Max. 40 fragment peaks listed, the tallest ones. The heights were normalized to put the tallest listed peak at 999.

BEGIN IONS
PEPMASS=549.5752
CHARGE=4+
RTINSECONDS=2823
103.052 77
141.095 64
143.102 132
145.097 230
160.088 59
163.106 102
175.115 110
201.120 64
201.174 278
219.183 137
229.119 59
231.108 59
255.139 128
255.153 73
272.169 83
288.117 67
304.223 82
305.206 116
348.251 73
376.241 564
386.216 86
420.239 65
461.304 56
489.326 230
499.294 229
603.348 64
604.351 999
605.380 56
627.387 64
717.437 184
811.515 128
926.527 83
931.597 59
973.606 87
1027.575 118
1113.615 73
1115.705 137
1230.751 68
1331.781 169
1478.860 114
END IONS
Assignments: 175.115 y1+, 255.139 y2-NH3+, 272.169 y2+, 288.117 internal TDA, 348.251 a1+, 376.241 b1+, 386.216 y3+, 489.326 b2+, 499.294 y4+, 604.351 b3+, 717.437 b4+, 931.597 y5+, 1115.705 y7+, 1230.751 y8+, 1331.781 y9+, 1478.860 y10+
Putative IDs:
  [iTRAQ8plex]-AIDLFTDAIK[iTRAQ8plex]LNPR, near certain
Mods: an iTRAQ 8-plex tag on the N-terminus and an iTRAQ 8-plex tag on K10
Monoisotopic mass: 2194.2935 Da
Matched intensity: 59%
Cleavages seen: 12 of 13
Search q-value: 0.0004
Order not fixed by the main ion series: A8-I9

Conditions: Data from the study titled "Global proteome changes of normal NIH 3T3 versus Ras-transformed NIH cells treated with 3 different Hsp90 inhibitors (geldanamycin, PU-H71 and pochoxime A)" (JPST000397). Sampled organism(s): Mus musculus. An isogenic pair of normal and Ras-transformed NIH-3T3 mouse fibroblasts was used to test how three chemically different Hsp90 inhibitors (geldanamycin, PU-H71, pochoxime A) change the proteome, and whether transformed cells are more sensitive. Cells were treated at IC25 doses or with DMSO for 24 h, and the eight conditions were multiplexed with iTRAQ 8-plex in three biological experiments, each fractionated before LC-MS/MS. Experimental condition: material: cultured fibroblast cells; time: 24 h treatment; medium: DMEM with 10% fetal bovine serum; mixed in run: normal NIH-3T3 and Ras-transformed NIH-3T3 cells treated with vehicle (DMSO), geldanamycin, PU-H71 or pochoxime A. Proteins were proteolysed with trypsin. Acquired on TripleTOF 5600.